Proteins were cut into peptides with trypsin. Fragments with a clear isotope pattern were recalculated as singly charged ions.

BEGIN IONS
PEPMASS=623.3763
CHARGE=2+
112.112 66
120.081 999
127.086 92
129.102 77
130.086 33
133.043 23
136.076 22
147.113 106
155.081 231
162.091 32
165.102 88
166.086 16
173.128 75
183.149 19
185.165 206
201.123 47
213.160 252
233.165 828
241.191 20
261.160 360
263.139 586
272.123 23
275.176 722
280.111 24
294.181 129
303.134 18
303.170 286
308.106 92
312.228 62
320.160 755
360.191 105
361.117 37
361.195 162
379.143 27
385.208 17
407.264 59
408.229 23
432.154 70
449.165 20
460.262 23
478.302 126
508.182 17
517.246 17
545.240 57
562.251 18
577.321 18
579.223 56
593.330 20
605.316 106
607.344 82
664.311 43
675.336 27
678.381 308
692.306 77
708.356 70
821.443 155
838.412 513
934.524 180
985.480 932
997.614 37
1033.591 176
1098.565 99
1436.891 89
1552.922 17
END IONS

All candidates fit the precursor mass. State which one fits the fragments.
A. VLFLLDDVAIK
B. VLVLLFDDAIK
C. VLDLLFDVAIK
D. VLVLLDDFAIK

D, VLVLLDDFAIK.

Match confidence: secure
What each peak is:
* 147.113 = y1
* 478.302 = y4
* 593.330 = y5
* 708.356 = y6
* 821.443 = y7
* 934.524 = y8
* 1033.591 = y9
* 213.160 = b2
* 312.228 = b3
* 129.102 = y1-H2O
* 130.086 = y1-NH3
* 185.165 = a2
* 449.165 = DDFA internal
* 120.081 = immonium F